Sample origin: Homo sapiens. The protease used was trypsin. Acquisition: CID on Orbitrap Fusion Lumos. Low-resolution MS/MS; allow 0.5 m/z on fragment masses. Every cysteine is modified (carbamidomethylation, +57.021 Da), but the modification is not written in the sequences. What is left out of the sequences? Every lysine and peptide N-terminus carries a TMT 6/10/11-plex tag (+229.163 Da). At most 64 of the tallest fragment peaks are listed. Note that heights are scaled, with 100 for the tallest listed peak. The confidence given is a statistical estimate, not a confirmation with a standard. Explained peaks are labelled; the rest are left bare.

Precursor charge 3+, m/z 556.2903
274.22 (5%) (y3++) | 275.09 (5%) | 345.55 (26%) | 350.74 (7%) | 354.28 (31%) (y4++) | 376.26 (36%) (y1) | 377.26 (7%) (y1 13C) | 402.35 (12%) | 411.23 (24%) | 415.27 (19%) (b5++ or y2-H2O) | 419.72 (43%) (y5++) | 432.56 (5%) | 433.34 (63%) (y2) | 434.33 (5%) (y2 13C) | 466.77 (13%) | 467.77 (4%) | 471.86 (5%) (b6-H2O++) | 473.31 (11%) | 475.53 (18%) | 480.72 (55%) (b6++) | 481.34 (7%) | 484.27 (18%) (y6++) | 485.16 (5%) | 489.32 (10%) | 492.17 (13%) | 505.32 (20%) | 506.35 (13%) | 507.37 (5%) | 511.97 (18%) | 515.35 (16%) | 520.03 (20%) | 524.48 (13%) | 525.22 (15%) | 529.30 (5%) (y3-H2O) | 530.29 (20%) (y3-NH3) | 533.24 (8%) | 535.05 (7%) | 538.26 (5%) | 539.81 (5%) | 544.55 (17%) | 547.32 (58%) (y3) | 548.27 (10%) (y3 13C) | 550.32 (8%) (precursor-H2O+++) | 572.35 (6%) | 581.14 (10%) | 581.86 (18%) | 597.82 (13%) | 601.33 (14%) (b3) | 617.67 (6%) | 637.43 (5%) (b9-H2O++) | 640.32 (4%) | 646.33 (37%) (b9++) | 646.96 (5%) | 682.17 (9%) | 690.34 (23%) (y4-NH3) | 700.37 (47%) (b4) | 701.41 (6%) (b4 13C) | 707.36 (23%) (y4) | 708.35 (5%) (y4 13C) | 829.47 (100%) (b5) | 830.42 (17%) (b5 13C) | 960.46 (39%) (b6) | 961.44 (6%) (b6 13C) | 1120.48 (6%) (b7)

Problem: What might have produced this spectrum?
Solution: EELVEMCNGK 99%